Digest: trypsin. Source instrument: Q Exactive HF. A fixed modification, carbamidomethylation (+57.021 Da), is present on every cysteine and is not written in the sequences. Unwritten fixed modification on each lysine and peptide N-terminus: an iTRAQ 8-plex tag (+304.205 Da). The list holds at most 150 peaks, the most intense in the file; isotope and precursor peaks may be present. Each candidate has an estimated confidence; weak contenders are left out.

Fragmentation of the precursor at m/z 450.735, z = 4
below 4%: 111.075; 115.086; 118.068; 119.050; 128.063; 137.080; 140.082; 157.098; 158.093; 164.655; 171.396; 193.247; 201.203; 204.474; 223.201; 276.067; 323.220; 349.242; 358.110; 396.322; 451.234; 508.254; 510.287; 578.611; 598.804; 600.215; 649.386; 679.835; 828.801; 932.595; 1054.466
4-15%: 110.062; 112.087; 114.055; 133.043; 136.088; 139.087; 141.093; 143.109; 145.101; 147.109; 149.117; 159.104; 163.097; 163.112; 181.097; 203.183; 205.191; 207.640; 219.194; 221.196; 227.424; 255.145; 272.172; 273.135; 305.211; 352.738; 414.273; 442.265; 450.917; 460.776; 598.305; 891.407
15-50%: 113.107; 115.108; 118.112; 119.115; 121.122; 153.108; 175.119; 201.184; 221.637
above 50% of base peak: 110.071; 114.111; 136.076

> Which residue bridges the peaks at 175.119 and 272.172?
The residue mass of proline (P) is 97.053, which matches the gap of 97.053.

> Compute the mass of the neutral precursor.
Taking the proton mass 1.00728 off the m/z and then multiplying by 4 gives 1798.911 Da.

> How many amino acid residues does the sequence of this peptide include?
The peptide is 9 residues long.

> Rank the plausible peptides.
HYCDSEKPR (secure, 98%)

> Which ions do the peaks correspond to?
110.071 [immonium H] | 111.075 [immonium H iso1] | 112.087 [immonium R-NH3] | 113.107 [tag reporter] | 114.111 [tag reporter] | 115.108 [tag reporter] | 118.112 [tag reporter] | 119.115 [tag reporter] | 121.122 [tag reporter] | 133.043 [immonium C(cam)] | 136.076 [immonium Y] | 137.080 [immonium Y iso1] | 158.093 [y1-NH3] | 175.119 [y1] | 221.637 [b1++] | 255.145 [y2-NH3] | 272.172 [y2] | 305.211 [intact tag] | 352.738 [y3++] | 414.273 [a1] | 442.265 [b1] | 460.776 [y5++] | 598.305 [y7++] | 598.804 [y7++ iso1] | 679.835 [y8++]

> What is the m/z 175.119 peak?
mz=175.119; ion=y1; description=the last residue (R), charge 1+